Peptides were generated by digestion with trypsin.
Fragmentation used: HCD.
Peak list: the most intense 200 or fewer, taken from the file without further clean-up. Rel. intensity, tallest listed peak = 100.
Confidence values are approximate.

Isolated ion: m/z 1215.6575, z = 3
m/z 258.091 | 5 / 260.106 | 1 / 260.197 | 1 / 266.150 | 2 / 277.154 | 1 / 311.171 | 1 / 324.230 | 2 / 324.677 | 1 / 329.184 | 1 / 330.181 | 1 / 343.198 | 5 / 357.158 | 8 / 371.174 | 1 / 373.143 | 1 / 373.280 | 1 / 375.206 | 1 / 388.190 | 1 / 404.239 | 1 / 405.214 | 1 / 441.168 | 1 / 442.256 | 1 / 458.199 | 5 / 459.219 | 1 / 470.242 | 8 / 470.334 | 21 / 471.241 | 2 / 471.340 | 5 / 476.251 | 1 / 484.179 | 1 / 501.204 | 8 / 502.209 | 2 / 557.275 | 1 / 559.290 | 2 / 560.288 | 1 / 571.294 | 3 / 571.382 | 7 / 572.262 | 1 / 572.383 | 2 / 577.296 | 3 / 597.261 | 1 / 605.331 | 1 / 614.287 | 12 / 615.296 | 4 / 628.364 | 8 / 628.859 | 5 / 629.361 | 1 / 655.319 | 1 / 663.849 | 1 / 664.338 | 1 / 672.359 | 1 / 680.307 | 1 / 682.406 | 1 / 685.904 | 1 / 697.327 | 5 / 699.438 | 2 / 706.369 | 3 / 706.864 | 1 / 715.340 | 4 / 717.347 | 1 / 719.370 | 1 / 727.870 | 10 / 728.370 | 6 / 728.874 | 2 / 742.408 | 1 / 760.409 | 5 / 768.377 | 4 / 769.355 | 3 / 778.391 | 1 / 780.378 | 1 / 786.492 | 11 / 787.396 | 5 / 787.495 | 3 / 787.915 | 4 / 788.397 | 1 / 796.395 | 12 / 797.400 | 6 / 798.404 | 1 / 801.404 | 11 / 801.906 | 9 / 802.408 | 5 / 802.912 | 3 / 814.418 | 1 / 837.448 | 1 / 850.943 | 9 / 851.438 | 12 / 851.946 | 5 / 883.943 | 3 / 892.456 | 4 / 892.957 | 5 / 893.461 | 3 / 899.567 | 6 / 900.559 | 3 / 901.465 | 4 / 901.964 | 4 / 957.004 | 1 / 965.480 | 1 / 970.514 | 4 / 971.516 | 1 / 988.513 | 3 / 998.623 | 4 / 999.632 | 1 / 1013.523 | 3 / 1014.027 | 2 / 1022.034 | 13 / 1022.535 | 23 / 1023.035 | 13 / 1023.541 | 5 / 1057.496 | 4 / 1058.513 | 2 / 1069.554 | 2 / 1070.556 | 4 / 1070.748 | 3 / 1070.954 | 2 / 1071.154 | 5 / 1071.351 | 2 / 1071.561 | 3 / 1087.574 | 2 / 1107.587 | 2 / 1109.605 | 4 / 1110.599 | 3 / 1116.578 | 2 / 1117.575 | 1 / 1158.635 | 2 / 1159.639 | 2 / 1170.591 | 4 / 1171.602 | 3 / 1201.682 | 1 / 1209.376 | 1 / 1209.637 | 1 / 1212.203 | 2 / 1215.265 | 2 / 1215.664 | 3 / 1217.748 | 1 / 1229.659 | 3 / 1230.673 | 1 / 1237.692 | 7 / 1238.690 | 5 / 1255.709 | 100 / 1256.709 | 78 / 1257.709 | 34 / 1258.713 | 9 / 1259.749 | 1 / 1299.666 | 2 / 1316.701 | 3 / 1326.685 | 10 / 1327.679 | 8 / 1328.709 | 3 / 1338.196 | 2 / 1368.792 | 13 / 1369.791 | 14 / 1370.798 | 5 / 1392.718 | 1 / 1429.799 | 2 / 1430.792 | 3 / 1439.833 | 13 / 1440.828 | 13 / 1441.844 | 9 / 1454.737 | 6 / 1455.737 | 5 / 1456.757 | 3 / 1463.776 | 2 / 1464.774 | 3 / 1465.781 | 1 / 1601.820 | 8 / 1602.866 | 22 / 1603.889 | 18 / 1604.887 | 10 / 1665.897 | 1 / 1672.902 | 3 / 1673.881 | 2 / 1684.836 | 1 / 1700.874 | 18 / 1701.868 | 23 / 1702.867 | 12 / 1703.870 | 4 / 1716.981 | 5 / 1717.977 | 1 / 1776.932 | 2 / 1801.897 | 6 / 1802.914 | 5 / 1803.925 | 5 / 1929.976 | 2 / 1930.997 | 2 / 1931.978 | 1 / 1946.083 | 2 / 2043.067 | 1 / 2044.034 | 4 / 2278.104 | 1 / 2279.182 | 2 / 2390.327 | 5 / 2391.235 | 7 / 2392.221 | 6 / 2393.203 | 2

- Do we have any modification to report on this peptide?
  Yes, this peptide carries carbamylation on the N-terminus and carbamidomethylation on C22.

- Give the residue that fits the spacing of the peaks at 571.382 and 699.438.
  The peaks are 128.056 apart, matching glutamine (Q) with residue mass 128.059.

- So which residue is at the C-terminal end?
  Residue: lysine (K).

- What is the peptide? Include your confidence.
  [+43.0058]-SQNQLTVNELRQFVTQLYALPC[+57.0215]VLSQTPLLK
Estimated confidence: very high, 99%

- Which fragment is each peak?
  258.091 -> internal PC[+57.0215], 260.106 -> internal C[+57.0215]V, 260.197 -> y2, 277.154 -> internal LY, 311.171 -> internal VTQ-H2O, 324.230 -> internal PLL, 329.184 -> internal VTQ, 343.198 -> internal QLT, 357.158 -> internal PC[+57.0215]V, 371.174 -> internal LPC[+57.0215], 373.143 -> b3, 373.280 -> y3, 375.206 -> internal QFV, 405.214 -> internal QLY, 470.242 -> internal LPC[+57.0215]V, 470.334 -> y4, 471.241 -> internal LPC[+57.0215]V M+1, 471.340 -> y4 M+1, 476.251 -> internal QFVT, 484.179 -> b4-NH3, 501.204 -> b4, 502.209 -> b4 M+1, 557.275 -> internal PC[+57.0215]VLS, 571.382 -> y5, 572.383 -> y5 M+1, 597.261 -> b5-NH3, 614.287 -> b5, 615.296 -> b5 M+1, 628.364 -> y11^2, 655.319 -> b11-NH3^2, 663.849 -> b11^2, 682.406 -> y6-NH3, 697.327 -> b6-H2O, 699.438 -> y6, 715.340 -> b6, 719.370 -> b12-NH3^2, 727.870 -> b12^2, 728.370 -> b12^2 M+1, 728.874 -> b12^2 M+2, 796.395 -> b7-H2O, 797.400 -> b7-H2O M+1, 798.404 -> b7-H2O M+2, 801.404 -> b13^2, 801.906 -> b13^2 M+1, 802.408 -> b13^2 M+2, 802.912 -> b13^2 M+3, 814.418 -> b7, 850.943 -> b14^2, 851.438 -> b14^2 M+1, 851.946 -> b14^2 M+2, 892.456 -> b15-H2O^2, 892.957 -> b15-H2O^2 M+1, 893.461 -> b15-H2O^2 M+2, 899.567 -> y8, 901.465 -> b15^2, 901.964 -> b15^2 M+1, 965.480 -> b16^2, 998.623 -> y9, 999.632 -> y9 M+1, 1013.523 -> b17-NH3^2, 1014.027 -> b17-NH3^2 M+1, 1022.034 -> b17^2, 1022.535 -> b17^2 M+1, 1023.035 -> b17^2 M+2, 1023.541 -> b17^2 M+3, 1057.496 -> b9, 1158.635 -> y10, 1159.639 -> y10 M+1, 1170.591 -> b10, 1171.602 -> b10 M+1, 1209.637 -> precursor-H2O^3, 1215.664 -> precursor^3, 1229.659 -> y21-NH3^2, 1237.692 -> y11-H2O, 1238.690 -> y11-H2O M+1, 1255.709 -> y11, 1256.709 -> y11 M+1, 1257.709 -> y11 M+2, 1258.713 -> y11 M+3, 1326.685 -> b11, 1327.679 -> b11 M+1, 1368.792 -> y12, 1369.791 -> y12 M+1, 1370.798 -> y12 M+2, 1439.833 -> y13, 1440.828 -> y13 M+1, 1441.844 -> y13 M+2, 1454.737 -> b12, 1455.737 -> b12 M+1, 1464.774 -> b25-H2O^2, 1601.820 -> b13, 1602.866 -> y14, 1700.874 -> b14, 1701.868 -> b14 M+1, 1702.867 -> b14 M+2, 1703.870 -> b14 M+3, 1801.897 -> b15, 1802.914 -> b15 M+1, 1803.925 -> b15 M+2, 1929.976 -> b16, 2043.067 -> b17

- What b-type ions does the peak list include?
  b3, b4, b5, b6, b7, b9, b10, b11, b12, b13, b14, b15, b16 and b17.

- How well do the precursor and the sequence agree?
  m/z (calc) = 1215.6538; error = +3.0 ppm.